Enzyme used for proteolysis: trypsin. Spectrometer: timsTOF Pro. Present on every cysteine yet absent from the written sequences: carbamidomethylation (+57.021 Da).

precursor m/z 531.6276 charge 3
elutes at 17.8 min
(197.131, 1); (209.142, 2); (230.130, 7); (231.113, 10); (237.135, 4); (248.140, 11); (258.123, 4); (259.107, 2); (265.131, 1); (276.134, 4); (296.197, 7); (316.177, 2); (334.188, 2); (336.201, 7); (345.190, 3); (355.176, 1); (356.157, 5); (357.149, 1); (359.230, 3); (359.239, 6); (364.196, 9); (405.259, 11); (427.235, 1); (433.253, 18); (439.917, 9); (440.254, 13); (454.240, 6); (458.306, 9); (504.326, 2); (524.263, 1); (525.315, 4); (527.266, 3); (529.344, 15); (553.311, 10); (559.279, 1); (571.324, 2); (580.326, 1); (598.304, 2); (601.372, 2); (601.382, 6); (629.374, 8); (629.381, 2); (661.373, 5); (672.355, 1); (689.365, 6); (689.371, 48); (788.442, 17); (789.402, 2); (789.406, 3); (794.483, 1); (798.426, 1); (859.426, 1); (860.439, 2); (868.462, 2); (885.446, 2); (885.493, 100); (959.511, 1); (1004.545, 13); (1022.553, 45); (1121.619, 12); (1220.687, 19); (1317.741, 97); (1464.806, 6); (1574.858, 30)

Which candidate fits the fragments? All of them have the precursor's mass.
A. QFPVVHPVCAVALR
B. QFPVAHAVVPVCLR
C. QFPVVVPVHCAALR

A (QFPVVHPVCAVALR).

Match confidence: 0.99
Peak identities:
237.14  int(VH)
248.14  a2
258.12  b2-H2O
259.11  b2-NH3
276.13  b2
296.20  int(PVV)
334.19  int(VHP)
336.20  int(VVH)
345.19  y6²⁺
355.18  b3-H2O
356.16  b3-NH3
359.24  y3
433.25  int(PVVH)
439.92  y12³⁺
440.25  y12³⁺ M+1
454.24  b4-H2O
458.31  y4
527.27  int(PVCAV)
529.34  y5
553.31  b5-H2O
559.28  b10-H2O²⁺
571.32  b5
629.37  int(PVVHPV)
689.37  y6
788.44  y7
868.46  y8-NH3
885.49  y8
1022.55  y9
1121.62  y10
1220.69  y11
1317.74  y12
1464.81  y13